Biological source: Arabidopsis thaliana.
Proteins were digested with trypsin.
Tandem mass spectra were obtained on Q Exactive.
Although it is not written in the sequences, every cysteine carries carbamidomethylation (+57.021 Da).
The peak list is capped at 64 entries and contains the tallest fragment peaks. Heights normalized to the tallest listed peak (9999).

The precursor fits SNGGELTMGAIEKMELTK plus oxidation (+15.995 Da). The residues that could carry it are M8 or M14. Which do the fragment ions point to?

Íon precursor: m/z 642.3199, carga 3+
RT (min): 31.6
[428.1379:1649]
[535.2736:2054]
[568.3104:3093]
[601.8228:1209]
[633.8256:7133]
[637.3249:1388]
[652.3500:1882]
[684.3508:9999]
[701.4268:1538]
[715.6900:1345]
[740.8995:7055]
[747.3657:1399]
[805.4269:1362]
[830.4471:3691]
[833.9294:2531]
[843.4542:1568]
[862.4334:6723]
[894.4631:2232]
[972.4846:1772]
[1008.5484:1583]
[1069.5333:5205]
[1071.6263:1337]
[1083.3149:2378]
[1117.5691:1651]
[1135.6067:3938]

SNGGELTMGAIEKM[+15.9949]ELTK, with M14 as the site. Fits M14, not M8: y10++ at 568.3104, y7 at 894.4631 and y10 at 1135.6067.

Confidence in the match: confident
Fragment matches: 428.14 -> b5-NH3, 568.31 -> y10++, 633.83 -> y11++, 637.32 -> y5, 652.35 -> y12-CH4SO++, 684.35 -> y12++, 701.43 -> y6-CH4SO, 740.90 -> y13++, 805.43 -> y14++, 833.93 -> y15++, 862.43 -> y16++, 894.46 -> y7, 1135.61 -> y10